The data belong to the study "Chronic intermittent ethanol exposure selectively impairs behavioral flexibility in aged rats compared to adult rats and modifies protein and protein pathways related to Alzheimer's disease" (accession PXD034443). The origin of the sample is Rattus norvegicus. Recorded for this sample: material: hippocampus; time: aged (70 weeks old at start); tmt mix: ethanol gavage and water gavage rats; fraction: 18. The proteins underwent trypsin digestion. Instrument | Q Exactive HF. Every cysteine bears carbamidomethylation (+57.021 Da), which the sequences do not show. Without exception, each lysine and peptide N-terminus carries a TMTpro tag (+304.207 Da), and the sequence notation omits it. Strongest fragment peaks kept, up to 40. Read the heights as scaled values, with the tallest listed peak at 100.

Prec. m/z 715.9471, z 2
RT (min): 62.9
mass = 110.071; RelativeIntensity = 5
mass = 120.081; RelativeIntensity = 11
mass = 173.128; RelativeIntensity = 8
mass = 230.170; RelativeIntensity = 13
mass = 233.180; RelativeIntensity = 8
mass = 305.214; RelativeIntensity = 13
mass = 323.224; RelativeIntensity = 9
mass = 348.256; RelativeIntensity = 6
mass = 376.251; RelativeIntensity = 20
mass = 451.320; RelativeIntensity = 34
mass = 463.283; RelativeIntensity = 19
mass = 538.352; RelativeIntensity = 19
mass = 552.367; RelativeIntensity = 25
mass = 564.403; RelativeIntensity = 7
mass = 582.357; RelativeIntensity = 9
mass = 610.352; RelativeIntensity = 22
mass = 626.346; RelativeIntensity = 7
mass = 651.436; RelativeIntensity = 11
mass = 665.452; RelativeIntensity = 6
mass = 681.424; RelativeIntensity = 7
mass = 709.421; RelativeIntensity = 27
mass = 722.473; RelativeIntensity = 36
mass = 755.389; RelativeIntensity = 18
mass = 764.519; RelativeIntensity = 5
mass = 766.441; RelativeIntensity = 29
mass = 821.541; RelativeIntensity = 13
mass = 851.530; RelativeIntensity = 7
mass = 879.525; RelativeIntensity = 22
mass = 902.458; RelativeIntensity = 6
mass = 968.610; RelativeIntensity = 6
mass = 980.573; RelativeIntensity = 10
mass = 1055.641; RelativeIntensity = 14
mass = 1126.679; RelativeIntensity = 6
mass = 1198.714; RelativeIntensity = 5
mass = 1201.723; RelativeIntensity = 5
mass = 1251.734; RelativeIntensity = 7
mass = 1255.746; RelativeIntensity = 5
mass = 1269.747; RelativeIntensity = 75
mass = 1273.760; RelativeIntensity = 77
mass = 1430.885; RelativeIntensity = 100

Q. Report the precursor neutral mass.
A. From (m/z − 1.00728) × 2 we get 1429.880 Da.

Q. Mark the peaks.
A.
- p, 1430.885
- y4, 722.473
- y1, 451.320
- b5, 766.441
- b4, 709.421
- y2, 552.367
- b6, 879.525
- b3, 610.352
- b1, 376.251
- b2, 463.283
- y7, 1055.641
- y5, 821.541
- tag ion, 305.214
- imm. F, 120.081
- b7, 980.573
- a3, 582.357
- a6, 851.530
- a4, 681.424
- a1, 348.256
- y3, 665.452
- y6, 968.610

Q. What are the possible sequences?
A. ASFVGITK
Posterior probability: 99%

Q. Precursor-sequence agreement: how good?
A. m/z (calc) = 715.9468; error = +0.5 ppm.

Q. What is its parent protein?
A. Synaptic vesicle glycoprotein 2B (Sv2b, Q63564), residues 646 to 653.